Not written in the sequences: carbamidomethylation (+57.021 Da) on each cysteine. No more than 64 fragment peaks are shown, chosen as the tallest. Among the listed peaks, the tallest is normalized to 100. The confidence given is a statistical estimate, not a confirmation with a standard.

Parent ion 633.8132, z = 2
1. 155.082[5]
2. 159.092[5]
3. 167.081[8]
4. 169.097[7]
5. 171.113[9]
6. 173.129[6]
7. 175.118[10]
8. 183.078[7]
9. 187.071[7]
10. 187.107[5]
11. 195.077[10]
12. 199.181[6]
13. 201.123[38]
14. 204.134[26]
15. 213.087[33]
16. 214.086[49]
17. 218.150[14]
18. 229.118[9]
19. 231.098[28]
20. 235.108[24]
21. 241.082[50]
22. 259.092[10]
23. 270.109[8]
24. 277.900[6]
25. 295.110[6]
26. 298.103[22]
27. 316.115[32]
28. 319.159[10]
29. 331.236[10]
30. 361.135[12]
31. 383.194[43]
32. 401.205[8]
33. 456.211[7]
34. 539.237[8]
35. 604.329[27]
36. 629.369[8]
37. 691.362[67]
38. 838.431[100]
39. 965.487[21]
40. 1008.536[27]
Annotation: 218.150 -> y2 +AK | 331.236 -> y3 +L | 604.329 -> y6 +GTD | 691.362 -> y7 +S | 838.431 -> y8 +F | 1008.536 -> y10 +GL | 259.092 -> b2 +EE | 316.115 -> b3 +G | 201.123 -> y2-NH3 | 241.082 -> b2-H2O | 298.103 -> b3-H2O | 231.098 -> a2 | 171.113 -> int(GL) | 187.071 -> int(EG) | 229.118 -> int(DL) | 235.108 -> int(FS) | 361.135 -> int(SGTD) | 401.205 -> int(TDLA)
Suggested sequence: EEGLFSGTDLAK
Match probability: 99%
Alternative assignments: none in contention
PTMs: none; Precursor mass error: -1.7 ppm; Explained intensity: 63%; Backbone bonds with an ion: 7 of 11; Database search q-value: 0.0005; Observed mass: 1265.612 Da

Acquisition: Sample conditions: organism: Thalassiosira pseudonana; strain: CCMP1335; material: whole cells; treatment: cobalt added (no zinc); time: log phase; medium: EDTA-buffered trace metal seawater medium. The digesting enzyme was trypsin. MS used: Q Exactive.